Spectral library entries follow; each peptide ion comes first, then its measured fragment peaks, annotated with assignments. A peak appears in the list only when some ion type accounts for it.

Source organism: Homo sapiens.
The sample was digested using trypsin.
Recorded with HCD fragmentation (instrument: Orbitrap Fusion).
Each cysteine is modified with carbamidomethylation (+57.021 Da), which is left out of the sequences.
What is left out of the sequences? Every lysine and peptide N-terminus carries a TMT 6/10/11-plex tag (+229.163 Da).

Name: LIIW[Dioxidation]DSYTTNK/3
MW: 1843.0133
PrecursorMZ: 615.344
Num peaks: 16
136.075 78 imm(Y)
230.169 66 tag ion
315.259 5 a1+
343.254 21 b1+
376.275 100 y1+
428.343 6 a2+
456.338 32 b2+
490.316 29 y2+
569.420 28 b3+
591.362 25 y3+
692.413 23 y4+
787.486 7 b4+
902.516 27 b5+
961.548 4 a6+
971.539 12 b6-H2O+
989.542 15 b6+
Probability correct: 90%

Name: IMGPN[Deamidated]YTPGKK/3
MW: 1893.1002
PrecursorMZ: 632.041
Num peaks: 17
136.075 19 imm(Y)
230.170 100 tag ion
315.258 13 a1+
343.254 18 b1+
376.275 30 y1+
444.307 12 y4++
474.296 6 b2+
494.834 4 y5++
531.310 7 b3+
576.362 7 y6++
682.400 5 y8++
702.393 5 y9-NH3++
710.915 4 y9++
743.400 12 b5+
776.433 6 y10++
887.612 10 y4+
906.467 4 b6+
Probability correct: 98%

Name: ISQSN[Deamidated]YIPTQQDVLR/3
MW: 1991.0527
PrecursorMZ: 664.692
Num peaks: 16
136.075 91 imm(Y)
158.093 8 y1-NH3+
175.118 37 y1+
230.170 99 tag ion
343.253 20 b1+
387.269 15 y3+
430.289 10 b2+
558.344 14 b3+
630.362 9 y5+
758.414 12 y6+
760.404 100 b5+
859.461 17 y7+
895.475 13 a6+
923.469 34 b6+
938.506 8 y8-H2O+
956.515 67 y8+
Probability correct: 98%